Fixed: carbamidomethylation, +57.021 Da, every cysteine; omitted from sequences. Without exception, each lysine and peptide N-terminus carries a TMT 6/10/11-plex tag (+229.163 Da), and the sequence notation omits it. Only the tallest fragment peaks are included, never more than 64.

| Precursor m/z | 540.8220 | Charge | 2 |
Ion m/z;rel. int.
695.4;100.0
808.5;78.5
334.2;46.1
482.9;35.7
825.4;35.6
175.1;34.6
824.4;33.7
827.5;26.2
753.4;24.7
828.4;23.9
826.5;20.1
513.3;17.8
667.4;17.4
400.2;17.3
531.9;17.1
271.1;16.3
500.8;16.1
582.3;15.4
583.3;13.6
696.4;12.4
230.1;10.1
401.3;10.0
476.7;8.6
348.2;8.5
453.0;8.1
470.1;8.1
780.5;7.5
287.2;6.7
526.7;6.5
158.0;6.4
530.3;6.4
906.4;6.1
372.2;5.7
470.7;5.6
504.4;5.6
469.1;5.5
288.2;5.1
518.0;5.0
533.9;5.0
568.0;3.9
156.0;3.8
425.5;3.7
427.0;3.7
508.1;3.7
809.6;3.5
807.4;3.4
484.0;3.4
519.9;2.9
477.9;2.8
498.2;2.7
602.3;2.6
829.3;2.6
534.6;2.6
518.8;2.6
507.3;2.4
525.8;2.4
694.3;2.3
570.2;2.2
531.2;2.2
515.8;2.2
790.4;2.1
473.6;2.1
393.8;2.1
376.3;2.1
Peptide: GLLS(ph)ILR, fairly high
Elemental formula: C43[13C]4H87N11[15N]O14P; Calculated mass: 1079.6307 Da; Backbone bonds with an ion: 4 of 6; Order not fixed by the main ion series: S4-L6
Labelled peaks: 158.0 [y1-NH3], 175.1 [y1], 271.1 [y2-NH3], 287.2 [b1], 372.2 [a2], 400.2 [b2], 470.1 [y4-H3PO4], 513.3 [b3], 531.9 [prec-H2O 2+], 582.3 [b4-H3PO4], 695.4 [b5-H3PO4], 808.5 [b6-H3PO4], 809.6 [b6-H3PO4 isotope], 906.4 [b6]

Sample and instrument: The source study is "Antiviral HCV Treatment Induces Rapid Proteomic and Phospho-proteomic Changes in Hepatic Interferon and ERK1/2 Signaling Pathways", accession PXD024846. This one is from Homo sapiens. The data come from Orbitrap Fusion. Fragment m/z values are accurate only to about 0.5.